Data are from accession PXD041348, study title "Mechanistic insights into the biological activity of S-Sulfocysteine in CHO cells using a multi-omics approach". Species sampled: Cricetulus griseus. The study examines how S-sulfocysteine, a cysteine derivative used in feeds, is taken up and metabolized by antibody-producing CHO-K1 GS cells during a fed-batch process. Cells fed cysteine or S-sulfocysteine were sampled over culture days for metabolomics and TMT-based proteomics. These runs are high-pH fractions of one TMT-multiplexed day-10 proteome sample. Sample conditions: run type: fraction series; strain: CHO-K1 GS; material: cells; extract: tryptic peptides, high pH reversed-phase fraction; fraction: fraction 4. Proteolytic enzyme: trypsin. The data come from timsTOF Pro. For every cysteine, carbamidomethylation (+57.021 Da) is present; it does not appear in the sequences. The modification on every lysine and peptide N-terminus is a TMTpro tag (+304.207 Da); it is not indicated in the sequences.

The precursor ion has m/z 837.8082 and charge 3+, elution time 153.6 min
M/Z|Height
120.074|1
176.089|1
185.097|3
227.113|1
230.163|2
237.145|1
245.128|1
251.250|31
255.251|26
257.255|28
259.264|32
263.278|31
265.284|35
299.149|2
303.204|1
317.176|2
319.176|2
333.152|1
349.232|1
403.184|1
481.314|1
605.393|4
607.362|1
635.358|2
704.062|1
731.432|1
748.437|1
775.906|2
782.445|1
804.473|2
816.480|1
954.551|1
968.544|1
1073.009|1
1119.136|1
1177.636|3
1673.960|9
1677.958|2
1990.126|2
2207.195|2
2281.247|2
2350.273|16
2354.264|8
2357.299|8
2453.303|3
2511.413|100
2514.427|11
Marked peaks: 303.204 y3²⁺, 605.393 y3, 607.362 a3, 635.358 b3, 748.437 b4, 782.445 y11²⁺, 1990.126 y15, 2511.413 parent
Proposed sequence: GCILAEMLSNRPIFPGK (confidence 35%) / other (confidence 65%)
Precursor neutral mass: 2510.403 Da